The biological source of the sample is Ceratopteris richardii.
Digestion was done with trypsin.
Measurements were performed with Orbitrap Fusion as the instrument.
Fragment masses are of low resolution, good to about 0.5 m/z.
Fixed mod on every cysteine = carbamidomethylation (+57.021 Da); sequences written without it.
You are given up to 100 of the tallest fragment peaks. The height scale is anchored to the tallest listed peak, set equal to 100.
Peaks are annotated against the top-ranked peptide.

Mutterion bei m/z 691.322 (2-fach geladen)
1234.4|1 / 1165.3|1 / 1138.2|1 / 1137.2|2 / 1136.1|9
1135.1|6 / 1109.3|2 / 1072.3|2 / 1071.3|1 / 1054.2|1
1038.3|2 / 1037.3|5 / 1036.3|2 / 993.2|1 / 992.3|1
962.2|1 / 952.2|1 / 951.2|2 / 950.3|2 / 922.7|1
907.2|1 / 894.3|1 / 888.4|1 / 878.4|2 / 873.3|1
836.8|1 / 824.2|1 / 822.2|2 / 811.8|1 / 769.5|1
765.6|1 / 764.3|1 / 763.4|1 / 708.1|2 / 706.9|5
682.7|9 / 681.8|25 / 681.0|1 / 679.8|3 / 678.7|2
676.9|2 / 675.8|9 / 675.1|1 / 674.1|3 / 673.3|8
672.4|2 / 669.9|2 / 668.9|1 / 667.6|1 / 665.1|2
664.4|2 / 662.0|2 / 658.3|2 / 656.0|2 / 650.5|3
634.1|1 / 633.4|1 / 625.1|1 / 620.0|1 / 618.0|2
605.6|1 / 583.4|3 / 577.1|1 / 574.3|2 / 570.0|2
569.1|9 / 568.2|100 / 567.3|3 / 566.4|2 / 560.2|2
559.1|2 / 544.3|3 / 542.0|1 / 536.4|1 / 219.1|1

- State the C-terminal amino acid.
  It is arginine (R).

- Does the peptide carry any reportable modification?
  Negative.

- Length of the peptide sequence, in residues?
  A total of 12 residues.

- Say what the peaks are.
  568.2,y10^2
658.3,y6-NH3
822.2,y7
878.4,b8

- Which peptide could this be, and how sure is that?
  FVPSEFGNDVDR
ID confidence: 0.99